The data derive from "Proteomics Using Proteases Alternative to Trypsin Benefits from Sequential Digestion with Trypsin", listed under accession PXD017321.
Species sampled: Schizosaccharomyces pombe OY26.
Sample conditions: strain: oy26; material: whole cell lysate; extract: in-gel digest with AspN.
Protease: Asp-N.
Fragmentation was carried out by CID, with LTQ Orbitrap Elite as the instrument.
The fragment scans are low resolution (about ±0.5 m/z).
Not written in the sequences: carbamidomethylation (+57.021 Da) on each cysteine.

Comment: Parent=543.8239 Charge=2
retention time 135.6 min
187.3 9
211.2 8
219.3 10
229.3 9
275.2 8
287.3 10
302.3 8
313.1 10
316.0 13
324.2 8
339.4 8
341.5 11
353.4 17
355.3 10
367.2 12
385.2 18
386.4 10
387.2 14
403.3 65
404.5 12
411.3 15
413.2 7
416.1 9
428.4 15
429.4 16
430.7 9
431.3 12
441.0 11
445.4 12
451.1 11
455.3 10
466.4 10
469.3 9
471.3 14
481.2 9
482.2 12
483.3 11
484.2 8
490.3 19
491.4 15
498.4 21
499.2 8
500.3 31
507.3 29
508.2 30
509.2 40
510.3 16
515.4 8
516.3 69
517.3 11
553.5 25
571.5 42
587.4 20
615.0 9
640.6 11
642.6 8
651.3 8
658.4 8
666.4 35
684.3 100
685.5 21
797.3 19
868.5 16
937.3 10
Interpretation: DVTIAAILASL
Conf.: 99%
PTMs: none; Formula: C49H87N11O16; Monoisotopic mass: 1085.6332 Da; Share of listed intensity explained: 44%; Protein match: Probable acid phosphatase SPBC4.06 (SPBC4.06, Q9USS6); Protein's organism: Schizosaccharomyces pombe
Labelled peaks: b_7 = 684.3, y_5 = 516.3, y_4 = 403.3, b_6 = 571.5, b_7-H2O = 666.4, b_5 = 500.3, y_6 = 587.4, y_4-H2O = 385.2, b_9 = 868.5, b_4-H2O = 411.3, b_3 = 316.0, y_4 isotope = 404.5, b_5-H2O = 482.2, y_5 isotope = 517.3, y_2 = 219.3, y_7 = 658.4